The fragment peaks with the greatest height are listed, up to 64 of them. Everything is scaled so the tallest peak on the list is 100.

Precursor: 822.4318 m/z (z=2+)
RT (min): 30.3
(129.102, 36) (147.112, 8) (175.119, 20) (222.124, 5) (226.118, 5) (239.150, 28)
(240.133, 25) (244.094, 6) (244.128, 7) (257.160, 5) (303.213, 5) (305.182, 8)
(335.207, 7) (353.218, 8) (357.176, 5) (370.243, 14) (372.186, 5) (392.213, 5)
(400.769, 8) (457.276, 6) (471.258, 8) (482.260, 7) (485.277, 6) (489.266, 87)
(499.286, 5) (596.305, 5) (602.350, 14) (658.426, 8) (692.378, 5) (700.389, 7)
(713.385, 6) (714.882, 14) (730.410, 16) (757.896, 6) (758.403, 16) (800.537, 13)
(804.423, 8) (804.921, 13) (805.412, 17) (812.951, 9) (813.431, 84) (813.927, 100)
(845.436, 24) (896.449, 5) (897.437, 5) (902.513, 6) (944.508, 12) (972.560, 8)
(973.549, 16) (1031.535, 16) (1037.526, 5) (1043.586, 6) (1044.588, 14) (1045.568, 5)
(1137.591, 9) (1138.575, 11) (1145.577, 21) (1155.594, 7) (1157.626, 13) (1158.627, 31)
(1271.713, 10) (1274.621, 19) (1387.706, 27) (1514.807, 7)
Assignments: y1-18 (129.102) | y1 (147.112) | b2-18 (239.150) | b2-17 (240.133) | internal EN (244.094) | b2 (257.160) | y3 (305.182) | b3-17 (353.218) | internal LEN (357.176) | b3 (370.243) | y4 (392.213) | y5-18 (471.258) | b4-17 (482.260) | y5 (489.266) | b4 (499.286) | b5-17 (596.305) | y6 (602.350) | y7-17 (713.385) | y7 (730.410) | y14^2 (758.403) | p-18^2 (813.431) | p-17^2 (813.927) | y8 (845.436) | b8-18 (896.449) | b8-17 (897.437) | y9 (944.508) | y10 (1031.535) | b10-18 (1137.591) | b10-17 (1138.575) | y11 (1145.577) | b10 (1155.594) | y12 (1274.621) | y13 (1387.706)
Best match: QKLENSVDQLPSGTK
Reliability: confident
Modifications: none; Elemental formula: C69H118N20O26; Precursor error: -2.2 ppm; Bonds covered: 13 of 14; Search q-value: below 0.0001; Protein: Proteasome activator complex subunit 3 (100118024, A0A7M7H2R9); Protein positions: 82-96; Precursor neutral mass: 1642.849 Da; Residues the ladder does not order: G13-T14
Probable second peptide in the scan: KDQINAAQDELIKR [z=2] - y1 (175.119) | b2 (244.128) | y2 (303.213) | b3 (372.186) | y5 (658.426) | y9 (1043.586) | y10 (1157.626)

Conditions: The sample was prepared from Nasonia vitripennis. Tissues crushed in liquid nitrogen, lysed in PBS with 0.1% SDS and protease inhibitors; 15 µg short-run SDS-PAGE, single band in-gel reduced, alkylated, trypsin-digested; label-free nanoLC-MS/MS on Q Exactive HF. The peptides result from digestion with trypsin. Instrument: Q Exactive HF.